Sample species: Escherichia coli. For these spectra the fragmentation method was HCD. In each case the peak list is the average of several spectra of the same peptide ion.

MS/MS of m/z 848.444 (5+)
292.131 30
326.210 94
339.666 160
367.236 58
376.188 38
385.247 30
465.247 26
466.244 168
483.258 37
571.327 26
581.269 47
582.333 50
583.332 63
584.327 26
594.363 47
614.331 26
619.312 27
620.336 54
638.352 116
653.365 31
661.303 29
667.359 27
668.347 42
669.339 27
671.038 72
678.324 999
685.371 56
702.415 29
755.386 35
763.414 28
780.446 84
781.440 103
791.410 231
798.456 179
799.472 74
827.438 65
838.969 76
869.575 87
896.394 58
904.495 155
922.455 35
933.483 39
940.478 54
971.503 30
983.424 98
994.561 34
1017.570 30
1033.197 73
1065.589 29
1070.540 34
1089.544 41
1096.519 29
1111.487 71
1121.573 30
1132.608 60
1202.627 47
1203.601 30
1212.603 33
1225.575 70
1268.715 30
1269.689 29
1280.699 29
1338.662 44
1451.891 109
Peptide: LATVWNIPVATNVATADFIIQSPHFNDAVDILIPDYQR (probable, 90%)
Formula: C195H297N49O57
Explained intensity: 55%
Backbone bonds with an ion: 12 of 37
Taxon: Escherichia coli
Residues the ladder does not order: L1-V4, P8-N12, V13-V29, Y36-R38
Labelled peaks: 466.244 -> y3; 581.269 -> y4; 678.324 -> y5; 339.666 -> y5^2+; 791.410 -> y6; 904.495 -> y7; 1017.570 -> y8; 1132.608 -> y9; 385.247 -> b4; 571.327 -> b5; 685.371 -> b6; 798.456 -> b7; 1280.699 -> b12; 661.303 -> y5-NH3; 367.236 -> b4-H2O; 668.347 -> b6-NH3; 780.446 -> b7-H2O; 292.131 -> int YQ; 376.188 -> int DFI; 483.258 -> int PVATN; 582.333 -> int PVATNV; 799.472 -> b7 isotope